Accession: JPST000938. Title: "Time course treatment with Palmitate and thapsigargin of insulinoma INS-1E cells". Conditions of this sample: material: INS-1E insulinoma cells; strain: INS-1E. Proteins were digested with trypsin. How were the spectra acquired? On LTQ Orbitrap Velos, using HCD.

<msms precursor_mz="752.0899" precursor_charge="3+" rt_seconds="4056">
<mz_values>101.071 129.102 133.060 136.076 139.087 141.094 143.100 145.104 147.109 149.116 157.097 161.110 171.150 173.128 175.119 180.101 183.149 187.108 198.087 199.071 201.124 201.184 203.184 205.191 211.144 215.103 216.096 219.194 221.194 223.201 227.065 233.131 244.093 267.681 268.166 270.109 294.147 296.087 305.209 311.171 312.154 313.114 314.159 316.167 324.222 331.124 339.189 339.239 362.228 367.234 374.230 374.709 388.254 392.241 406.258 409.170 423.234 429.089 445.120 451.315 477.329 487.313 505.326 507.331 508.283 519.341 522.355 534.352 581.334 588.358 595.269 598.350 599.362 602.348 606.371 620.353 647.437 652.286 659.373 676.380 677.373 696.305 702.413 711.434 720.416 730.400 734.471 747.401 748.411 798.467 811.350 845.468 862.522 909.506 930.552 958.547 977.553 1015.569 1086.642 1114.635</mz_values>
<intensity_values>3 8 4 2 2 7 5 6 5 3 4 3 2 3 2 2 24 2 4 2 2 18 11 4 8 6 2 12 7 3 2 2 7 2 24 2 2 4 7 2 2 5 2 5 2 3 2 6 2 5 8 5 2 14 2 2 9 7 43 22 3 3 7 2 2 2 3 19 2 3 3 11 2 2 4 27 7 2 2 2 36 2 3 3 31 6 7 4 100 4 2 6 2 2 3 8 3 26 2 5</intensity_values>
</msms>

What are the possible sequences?
(itraq8)-SLDGAPIGVVDQSLM(ox)K(itraq8) 0.99

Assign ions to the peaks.
  451.32 y_1
  598.35 y_2
  711.43 y_3
  798.47 y_4
  392.24 b_1
  505.33 b_2
  620.35 b_3
  677.37 b_4
  748.41 b_5
  845.47 b_6
  958.55 b_7
  1015.57 b_8
  1114.64 b_9
  534.35 y_2-CH4SO
  647.44 y_3-CH4SO
  734.47 y_4-CH4SO
  862.52 y_5-CH4SO
  977.55 y_6-CH4SO
  487.31 b_2-H2O
  602.35 b_3-H2O
  730.40 b_5-H2O
  477.33 a_2
  720.42 a_5
  930.55 a_7
  1086.64 a_9
  244.09 int(DGA)
  268.17 int(PIG)
  313.11 int(DQS-H2O)
  331.12 int(DQS)
  367.23 int(PIGV)
  581.33 int(PIGVVD)
  101.07 Q immonium
  305.21 tag ion
  599.36 y_2 iso1